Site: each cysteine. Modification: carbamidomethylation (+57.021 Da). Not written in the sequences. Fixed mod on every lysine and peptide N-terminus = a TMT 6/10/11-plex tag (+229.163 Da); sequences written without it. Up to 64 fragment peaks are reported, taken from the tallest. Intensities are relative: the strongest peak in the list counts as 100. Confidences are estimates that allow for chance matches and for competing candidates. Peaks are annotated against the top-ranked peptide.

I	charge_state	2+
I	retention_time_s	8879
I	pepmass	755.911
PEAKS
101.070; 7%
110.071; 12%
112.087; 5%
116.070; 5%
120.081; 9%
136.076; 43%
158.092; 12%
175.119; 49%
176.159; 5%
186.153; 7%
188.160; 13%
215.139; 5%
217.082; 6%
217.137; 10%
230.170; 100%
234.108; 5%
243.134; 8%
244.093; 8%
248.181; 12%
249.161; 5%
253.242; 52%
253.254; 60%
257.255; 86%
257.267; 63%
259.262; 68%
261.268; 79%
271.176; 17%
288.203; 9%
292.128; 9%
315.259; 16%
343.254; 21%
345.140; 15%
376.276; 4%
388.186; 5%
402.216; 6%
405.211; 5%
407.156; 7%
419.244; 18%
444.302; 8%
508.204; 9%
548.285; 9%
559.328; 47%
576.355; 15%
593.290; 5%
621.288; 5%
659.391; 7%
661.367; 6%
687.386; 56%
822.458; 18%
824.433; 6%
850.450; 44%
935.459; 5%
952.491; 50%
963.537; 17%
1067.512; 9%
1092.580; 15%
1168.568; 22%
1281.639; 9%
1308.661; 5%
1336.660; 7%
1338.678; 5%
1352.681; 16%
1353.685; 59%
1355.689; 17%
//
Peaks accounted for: 175.119 y1 +R; 288.203 y2 +L; 419.244 y3 +M; 548.285 y4 +E; 661.367 y5 +L; 824.433 y6 +Y; 952.491 y7 +Q; 1067.512 y8 +D; 1168.568 y9 +T; 343.254 b1 +L; 444.302 b2 +T; 559.328 b3 +D; 687.386 b4 +Q; 850.450 b5 +Y; 963.537 b6 +L; 1092.580 b7 +E; 158.092 y1-NH3; 271.176 y2-NH3; 402.216 y3-NH3; 935.459 y7-NH3; 315.259 a1; 659.391 a4; 822.458 a5; 345.140 internal-TDQ; 405.211 internal-QYL; 407.156 internal-DQY; 508.204 internal-TDQY; 101.070 imm. Q; 112.087 imm. R-NH3; 136.076 imm. Y; 230.170 tag ion
Suggested sequence: LTDQYLEMLR
Est. probability: 99%
Elemental formula: C64[13C]4H112N15[15N]O20S | Explained intensity: 49% | Source protein: Band 7 domain-containing protein (MGAL_10B043190, A0A8B6GGD0) | Position in protein: 276-285 | Taxon: Mytilus galloprovincialis | Measured neutral mass: 1509.807 Da

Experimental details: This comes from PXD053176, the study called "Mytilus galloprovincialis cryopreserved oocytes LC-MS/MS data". Source species: Mytilus galloprovincialis. The sample: material: oocytes; multiplexed conditions: seawater control, DMSO 1.5 M, ethylene glycol 1.5 M, each cryoprotectant with flash freezing or monitored slow freezing; fraction: 8. The proteins underwent trypsin digestion. Measurements were performed with LTQ Orbitrap Elite as the instrument.